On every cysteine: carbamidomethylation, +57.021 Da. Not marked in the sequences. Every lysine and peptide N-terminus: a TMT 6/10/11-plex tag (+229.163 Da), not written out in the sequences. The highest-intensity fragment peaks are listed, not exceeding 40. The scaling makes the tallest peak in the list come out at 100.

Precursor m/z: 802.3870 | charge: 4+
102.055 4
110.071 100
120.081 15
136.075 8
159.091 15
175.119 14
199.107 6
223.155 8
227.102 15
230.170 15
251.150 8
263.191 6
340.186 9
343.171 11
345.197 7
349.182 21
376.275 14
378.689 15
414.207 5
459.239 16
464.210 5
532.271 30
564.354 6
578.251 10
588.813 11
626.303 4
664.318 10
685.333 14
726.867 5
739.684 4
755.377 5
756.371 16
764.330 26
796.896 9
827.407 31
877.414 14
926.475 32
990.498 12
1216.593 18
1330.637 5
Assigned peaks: y1 +R = 175.119, y3 +SS = 349.182, y4 +D = 464.210, y5 +N = 578.251, y6 +W = 764.330, y7 +I = 877.414, y8 +L = 990.498, y10 +PE = 1216.593, y11 +N = 1330.637, b1 +D = 345.197, b2 +N = 459.239, b4 +PE = 685.333, b5 +A = 756.371, b6 +A = 827.407, b7 +V = 926.475, b8²⁺ +H = 532.271, b9²⁺ +I = 588.813, b11²⁺ +FE = 726.867, b12²⁺ +G = 755.377, b15³⁺ +THE = 626.303, b16³⁺ +N = 664.318, b18³⁺ +PE = 739.684, b13-H2O²⁺ = 796.896, internal PE-CO = 199.107, internal HI-CO = 223.155, internal PE = 227.102, internal HI = 251.150, internal PEL = 340.186, imm. E = 102.055, imm. H = 110.071, imm. F = 120.081, imm. W = 159.091, cleaved tag = 230.170
Likeliest peptide: DNPEAAVHIFEGTHENPELIWNDSSR
Probability correct: 99%
Chemical formula: C137[13C]4H209N38[15N]O47
Theoretical neutral mass: 3205.5268 Da
Explained intensity: 89%
Bond coverage: 19 of 25
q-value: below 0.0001
Protein's organism: Mus musculus
Order not shown by the fragments: P3-E4, F10-E11, T13-E15, P17-E18

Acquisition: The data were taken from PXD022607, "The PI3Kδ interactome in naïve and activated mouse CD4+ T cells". The biological source of the sample is Mus musculus. Conditions of this sample: material: CD4+ T cell blasts; extract: streptavidin affinity purification; mixed: p110δ-AviTag vs control pull-down, unstimulated vs TCR-stimulated. Enzyme: trypsin. Instrument: Q Exactive Plus (fragmentation by HCD).